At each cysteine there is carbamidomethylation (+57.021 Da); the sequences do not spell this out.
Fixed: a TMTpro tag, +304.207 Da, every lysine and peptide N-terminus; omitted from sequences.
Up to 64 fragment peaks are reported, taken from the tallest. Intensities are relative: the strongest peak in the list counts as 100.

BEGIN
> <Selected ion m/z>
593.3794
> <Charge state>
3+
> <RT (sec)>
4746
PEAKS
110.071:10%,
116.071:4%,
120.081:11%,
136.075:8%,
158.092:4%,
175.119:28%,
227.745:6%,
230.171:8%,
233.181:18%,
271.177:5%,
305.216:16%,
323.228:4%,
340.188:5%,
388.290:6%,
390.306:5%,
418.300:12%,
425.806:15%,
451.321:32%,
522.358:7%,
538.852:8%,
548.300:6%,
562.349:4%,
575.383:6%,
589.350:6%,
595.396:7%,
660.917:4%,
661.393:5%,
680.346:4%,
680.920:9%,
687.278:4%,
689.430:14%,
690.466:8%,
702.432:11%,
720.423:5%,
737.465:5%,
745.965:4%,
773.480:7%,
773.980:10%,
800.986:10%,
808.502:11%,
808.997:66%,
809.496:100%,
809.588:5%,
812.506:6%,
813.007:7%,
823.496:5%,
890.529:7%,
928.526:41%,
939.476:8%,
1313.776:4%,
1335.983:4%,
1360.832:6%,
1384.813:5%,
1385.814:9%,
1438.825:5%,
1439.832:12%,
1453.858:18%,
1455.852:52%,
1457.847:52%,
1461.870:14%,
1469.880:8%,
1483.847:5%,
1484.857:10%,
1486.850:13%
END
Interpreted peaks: y1 +R 175.119, y5 589.350, y6 +L 702.432, y8 +PE 928.526, y9 +K 1360.832, y9^2 680.920, b1 +L 418.300, b2^2 +K 425.806, b4^2 +PE 538.852, b5^2 +L 595.396, b6^2 +M 660.917, b7^2 +G 689.430, b8^2 +L 745.965, y1-NH3 158.092, y2-NH3 271.177, b8-NH3^2 737.465, a1 390.306, int PEL 340.188, intact tag 305.216
Plausible peptides:
1) LKPELMGLIR | secure
PTMs: only the fixed ones | Monoisotopic mass: 1777.1145 Da | Error: +1.1 ppm | Bonds covered: 8 of 9 | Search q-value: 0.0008 | Source protein: Engulfment and cell motility protein 3 (ELMO3, Q96BJ8) | Organism: Homo sapiens | Measured neutral mass: 1777.116 Da

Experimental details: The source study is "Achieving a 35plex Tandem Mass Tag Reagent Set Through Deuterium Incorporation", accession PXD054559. This one is from Homo sapiens. Sample conditions: material: cells. The protein sample was treated with trypsin for digestion. Precursor fragmentation: HCD.